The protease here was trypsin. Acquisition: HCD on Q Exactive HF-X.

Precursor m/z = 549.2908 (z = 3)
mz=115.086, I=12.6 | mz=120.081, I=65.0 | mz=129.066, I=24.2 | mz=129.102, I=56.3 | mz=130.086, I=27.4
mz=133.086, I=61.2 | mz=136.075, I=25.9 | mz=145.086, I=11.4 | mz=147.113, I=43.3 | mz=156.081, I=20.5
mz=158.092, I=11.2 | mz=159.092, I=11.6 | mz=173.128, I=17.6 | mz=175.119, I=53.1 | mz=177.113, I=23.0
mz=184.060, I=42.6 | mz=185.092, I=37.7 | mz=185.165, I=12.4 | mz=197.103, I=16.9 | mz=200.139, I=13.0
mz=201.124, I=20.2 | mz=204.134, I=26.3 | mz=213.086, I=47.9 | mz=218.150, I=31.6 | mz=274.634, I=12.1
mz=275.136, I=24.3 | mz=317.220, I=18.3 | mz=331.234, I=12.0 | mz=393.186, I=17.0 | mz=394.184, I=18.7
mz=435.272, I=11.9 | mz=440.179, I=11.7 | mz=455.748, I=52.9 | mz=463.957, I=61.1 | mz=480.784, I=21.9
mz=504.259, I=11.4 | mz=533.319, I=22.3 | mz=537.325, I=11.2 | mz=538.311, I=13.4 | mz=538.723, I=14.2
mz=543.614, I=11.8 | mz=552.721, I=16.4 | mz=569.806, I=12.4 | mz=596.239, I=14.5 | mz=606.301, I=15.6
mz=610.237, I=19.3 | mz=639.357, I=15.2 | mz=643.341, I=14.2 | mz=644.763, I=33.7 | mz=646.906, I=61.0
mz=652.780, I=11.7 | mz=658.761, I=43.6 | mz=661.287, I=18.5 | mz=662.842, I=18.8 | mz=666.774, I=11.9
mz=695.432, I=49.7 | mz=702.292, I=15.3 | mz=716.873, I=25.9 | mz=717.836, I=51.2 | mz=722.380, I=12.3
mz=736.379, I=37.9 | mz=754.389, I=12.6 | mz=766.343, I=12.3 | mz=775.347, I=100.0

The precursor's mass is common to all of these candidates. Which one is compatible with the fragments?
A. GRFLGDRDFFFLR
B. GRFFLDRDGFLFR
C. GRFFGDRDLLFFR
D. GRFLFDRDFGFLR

Answer: B (GRFFLDRDGFLFR). How many b and y ions match? 6 for A, 12 for B, 7 for C and 10 for D.

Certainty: 95%
Also possible: GRFFIDRDGFLFR (confidence 5%)
Identified fragments (top candidate): imm F (120.08) | y1+ (175.12) | y7++ (455.75) | b6+ (736.38) | y11++ (716.87) | b11++ (662.84) | b2-NH3+ (197.10) | b10++ (606.30) | y5+ (639.36) | y10++ (643.34) | y6+ (754.39) | y9++ (569.81) | y3+ (435.27) | prec-NH3+++ (543.61) | b8++ (504.26) | y1-NH3+ (158.09)